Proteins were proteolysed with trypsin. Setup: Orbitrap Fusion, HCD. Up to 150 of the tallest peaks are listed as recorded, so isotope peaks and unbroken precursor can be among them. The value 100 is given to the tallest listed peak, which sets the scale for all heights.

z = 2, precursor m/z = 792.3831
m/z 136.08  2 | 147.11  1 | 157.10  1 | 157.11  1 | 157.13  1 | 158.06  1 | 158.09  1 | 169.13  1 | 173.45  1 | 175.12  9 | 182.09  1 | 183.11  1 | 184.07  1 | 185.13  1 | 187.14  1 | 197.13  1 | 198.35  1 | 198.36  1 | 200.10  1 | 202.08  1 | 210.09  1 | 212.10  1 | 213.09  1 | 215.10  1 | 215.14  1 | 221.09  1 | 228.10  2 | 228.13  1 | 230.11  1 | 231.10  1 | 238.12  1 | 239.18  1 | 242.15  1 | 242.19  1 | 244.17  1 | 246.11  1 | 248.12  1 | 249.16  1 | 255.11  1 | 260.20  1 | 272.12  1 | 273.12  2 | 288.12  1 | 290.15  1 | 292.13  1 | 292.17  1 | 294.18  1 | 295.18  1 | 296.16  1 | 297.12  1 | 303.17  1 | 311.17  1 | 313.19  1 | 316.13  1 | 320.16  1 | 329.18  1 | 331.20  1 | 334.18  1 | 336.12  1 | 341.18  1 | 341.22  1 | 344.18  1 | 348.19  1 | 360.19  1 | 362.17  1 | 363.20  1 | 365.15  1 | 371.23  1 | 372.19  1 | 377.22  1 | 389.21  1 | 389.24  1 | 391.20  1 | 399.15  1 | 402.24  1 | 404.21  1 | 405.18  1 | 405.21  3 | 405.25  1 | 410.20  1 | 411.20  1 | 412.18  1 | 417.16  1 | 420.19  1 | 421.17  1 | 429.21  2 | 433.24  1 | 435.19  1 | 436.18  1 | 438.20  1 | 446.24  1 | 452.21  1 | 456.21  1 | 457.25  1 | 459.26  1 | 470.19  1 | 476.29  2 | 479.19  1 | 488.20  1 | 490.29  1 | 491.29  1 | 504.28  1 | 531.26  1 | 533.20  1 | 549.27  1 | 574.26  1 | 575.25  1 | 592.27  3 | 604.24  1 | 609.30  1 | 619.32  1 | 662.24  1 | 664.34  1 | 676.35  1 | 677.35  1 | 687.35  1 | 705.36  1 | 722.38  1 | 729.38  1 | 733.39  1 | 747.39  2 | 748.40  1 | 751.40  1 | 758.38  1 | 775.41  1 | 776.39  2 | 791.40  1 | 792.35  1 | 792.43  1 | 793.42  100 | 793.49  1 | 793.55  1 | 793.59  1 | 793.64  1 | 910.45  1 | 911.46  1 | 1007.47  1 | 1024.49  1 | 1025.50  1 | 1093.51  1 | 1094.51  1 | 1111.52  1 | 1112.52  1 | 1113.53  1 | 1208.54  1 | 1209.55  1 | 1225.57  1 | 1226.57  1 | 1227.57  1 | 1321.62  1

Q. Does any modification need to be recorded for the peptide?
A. No.

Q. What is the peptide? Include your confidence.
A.
1. GSTLNSNYAGETELK: 99%

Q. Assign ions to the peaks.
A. 136.08 imm Y, 147.11 y1, 228.10 b3-H2O, 242.19 y2-H2O, 246.11 b3, 260.20 y2, 288.12 int. GET, 292.13 int. YAG, 311.17 int. TLN-H2O, 316.13 int. NSN, 329.18 int. TLN, 341.18 b4-H2O, 344.18 int. TEL, 365.15 int. SNY, 371.23 y3-H2O, 389.24 y3, 417.16 int. GETE, 421.17 int. YAGE, 429.21 int. LNSN, 436.18 int. SNYA, 456.21 b5-NH3, 479.19 int. NSNY, 490.29 y4, 491.29 y4 13C, 676.35 y6, 677.35 y6 13C, 729.38 y7-H2O, 747.39 y7, 748.40 y7 13C, 910.45 y8, 911.46 y8 13C, 1007.47 y9-NH3, 1024.49 y9, 1025.50 y9 13C, 1093.51 y10-H2O, 1094.51 y10-H2O 13C, 1111.52 y10, 1112.52 y10 13C, 1113.53 y10 13C2, 1208.54 y11-NH3, 1209.55 y11-NH3 13C, 1225.57 y11, 1226.57 y11 13C, 1227.57 y11 13C2, 1321.62 y12-NH3

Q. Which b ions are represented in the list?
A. b3.